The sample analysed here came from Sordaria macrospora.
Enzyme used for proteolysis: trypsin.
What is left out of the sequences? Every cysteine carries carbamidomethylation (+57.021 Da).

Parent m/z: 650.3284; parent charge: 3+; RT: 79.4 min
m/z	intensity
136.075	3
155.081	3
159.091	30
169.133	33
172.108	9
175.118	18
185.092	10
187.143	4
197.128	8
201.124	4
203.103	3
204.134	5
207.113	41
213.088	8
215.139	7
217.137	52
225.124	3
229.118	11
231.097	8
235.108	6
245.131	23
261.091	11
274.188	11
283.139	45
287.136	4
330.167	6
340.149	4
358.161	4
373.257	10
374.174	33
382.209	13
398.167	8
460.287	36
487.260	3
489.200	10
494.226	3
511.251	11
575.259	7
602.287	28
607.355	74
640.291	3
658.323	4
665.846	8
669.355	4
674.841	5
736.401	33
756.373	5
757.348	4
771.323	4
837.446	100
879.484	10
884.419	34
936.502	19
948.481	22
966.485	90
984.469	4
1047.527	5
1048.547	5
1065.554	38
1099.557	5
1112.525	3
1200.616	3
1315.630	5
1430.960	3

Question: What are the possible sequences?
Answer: IMEIDPGQVETEFSVVR
Confidence in the match: high
Next best: none

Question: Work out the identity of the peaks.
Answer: int. PG at 155.081 | y1 at 175.118 | int. DP-CO at 185.092 | int. ID-CO at 201.124 | int. ET-CO at 203.103 | int. FS-CO at 207.113 | int. DP at 213.088 | a2 at 217.137 | int. ID at 229.118 | int. ET at 231.097 | int. FS at 235.108 | b2 at 245.131 | int. ME at 261.091 | y2 at 274.188 | int. PGQ at 283.139 | int. VET at 330.167 | int. EID-H2O at 340.149 | int. EID at 358.161 | y3 at 373.257 | b3 at 374.174 | int. PGQV at 382.209 | int. DPGQ at 398.167 | y4 at 460.287 | b4 at 487.260 | int. MEID at 489.200 | int. PGQVE at 511.251 | b5 at 602.287 | y5 at 607.355 | y12-NH3 2+ at 665.846 | y6 at 736.401 | b7 at 756.373 | y7 at 837.446 | b8 at 884.419 | y8-H2O at 948.481 | y8 at 966.485 | y9-NH3 at 1048.547 | y9 at 1065.554 | b10 at 1112.525

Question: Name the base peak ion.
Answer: The signal at m/z 837.446 is annotated y7: the last 7 residues (TEFSVVR), charge 1+.

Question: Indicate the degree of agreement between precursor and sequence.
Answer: The theoretical m/z is 650.3277, which gives an error of +1.1 ppm.

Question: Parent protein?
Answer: Oxidoreductase (SMACR_03789, A0A8S9A365), residues 305 to 321.